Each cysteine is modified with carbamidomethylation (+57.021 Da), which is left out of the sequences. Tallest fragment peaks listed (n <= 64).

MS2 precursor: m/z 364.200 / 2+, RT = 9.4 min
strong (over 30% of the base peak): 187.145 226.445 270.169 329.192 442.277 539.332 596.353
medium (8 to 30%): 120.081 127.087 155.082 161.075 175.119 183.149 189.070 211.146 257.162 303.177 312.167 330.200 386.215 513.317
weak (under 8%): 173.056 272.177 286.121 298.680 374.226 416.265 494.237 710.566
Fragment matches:
y1: 175.119
y3: 329.192
y4: 442.277
y5: 539.332
y5++: 270.169
y6: 596.353
y6++: 298.680
b2: 189.070
b3: 286.121
y3-NH3: 312.167
a2: 161.075
int(GP-CO): 127.087
int(GP): 155.082
int(PL-CO): 183.149
int(PL): 211.146
First choice: MGPLGPR, very high
Modified residues: none; Theoretical neutral mass: 726.3847 Da; Explained intensity: 65%; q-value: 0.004; Taxon: Homo sapiens; Cleavage: one end was not made by the enzyme

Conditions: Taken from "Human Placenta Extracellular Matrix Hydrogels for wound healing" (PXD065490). Organism: Homo sapiens. Recorded for this sample: material: decellularized placental extracellular matrix. The proteins underwent trypsin digestion. Instrument | Orbitrap Exploris 480.